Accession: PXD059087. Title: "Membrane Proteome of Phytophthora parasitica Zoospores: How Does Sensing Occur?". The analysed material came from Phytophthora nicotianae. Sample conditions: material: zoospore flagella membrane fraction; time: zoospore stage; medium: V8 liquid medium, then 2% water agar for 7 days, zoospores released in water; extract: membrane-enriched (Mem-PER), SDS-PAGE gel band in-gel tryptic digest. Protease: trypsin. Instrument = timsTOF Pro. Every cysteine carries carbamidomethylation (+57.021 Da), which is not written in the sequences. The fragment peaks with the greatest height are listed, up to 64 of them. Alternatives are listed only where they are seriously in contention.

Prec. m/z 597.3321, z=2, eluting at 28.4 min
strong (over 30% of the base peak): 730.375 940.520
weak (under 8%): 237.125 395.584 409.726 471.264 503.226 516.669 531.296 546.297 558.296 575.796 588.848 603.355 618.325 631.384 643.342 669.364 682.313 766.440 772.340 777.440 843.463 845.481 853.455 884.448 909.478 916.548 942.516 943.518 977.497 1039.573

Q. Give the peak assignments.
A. 643.34 -> y5 | 730.38 -> y6 | 843.46 -> y7 | 940.52 -> y8 | 1039.57 -> y9

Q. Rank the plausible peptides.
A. GPVPISGYLYK (99%)

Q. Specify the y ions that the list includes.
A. y5, y6, y7, y8 and y9.